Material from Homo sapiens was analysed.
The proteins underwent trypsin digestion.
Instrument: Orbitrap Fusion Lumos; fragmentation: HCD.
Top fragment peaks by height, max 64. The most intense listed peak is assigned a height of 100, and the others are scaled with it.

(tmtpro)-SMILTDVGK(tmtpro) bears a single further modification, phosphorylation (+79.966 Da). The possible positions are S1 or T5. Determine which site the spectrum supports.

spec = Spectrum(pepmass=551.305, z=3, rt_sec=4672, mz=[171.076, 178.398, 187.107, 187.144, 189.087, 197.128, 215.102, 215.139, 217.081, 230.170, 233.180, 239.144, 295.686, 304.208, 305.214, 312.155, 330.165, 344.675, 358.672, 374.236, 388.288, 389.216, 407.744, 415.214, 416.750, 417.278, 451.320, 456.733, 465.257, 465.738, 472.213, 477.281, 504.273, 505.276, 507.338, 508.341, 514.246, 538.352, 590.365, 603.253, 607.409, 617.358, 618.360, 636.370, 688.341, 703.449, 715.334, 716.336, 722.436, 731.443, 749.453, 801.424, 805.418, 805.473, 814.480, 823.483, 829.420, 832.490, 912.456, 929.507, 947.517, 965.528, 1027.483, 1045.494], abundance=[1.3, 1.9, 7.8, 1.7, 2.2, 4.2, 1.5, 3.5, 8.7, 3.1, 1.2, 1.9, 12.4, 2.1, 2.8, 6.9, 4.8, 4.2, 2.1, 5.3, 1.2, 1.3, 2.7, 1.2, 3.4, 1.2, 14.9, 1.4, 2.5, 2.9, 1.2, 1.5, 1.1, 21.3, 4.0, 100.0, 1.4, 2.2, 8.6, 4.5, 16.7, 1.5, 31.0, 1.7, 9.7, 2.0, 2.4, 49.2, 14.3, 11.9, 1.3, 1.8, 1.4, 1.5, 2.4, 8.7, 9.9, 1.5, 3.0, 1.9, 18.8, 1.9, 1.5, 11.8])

What is seen for b3+ at 716.336, y5+ at 823.483 and b4+ at 829.420 fits S1 and does not fit T5. The site turns out to be S1: (tmtpro)-S(ph)MILTDVGK(tmtpro).

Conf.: 99%
Labelled peaks: 508.341: y2+, 716.336: b3+, 618.360: b3-H3PO4+, 505.276: b2-H3PO4+, 947.517: b6-H3PO4+, 607.409: y3+, 451.320: y1+, 722.436: y4+, 731.443: b4-H3PO4+, 1045.494: b6+, 829.420: b4+, 688.341: a3+, 823.483: y5+, 217.081: internal TD, 187.107: internal DV-CO, 312.155: internal LTD-H2O, 330.165: internal LTD, 603.253: b2+, 197.128: internal LT-H2O, 215.139: internal LT, 912.456: b5-H2O+, 305.214: cleaved tag, 189.087: internal TD-CO, 304.208: y3++, 801.424: a4+, 187.144: internal LT-CO, 1027.483: b6-H2O+, 832.490: b5-H3PO4+, 805.473: y5-H2O+, 215.102: internal DV, 472.213: b1+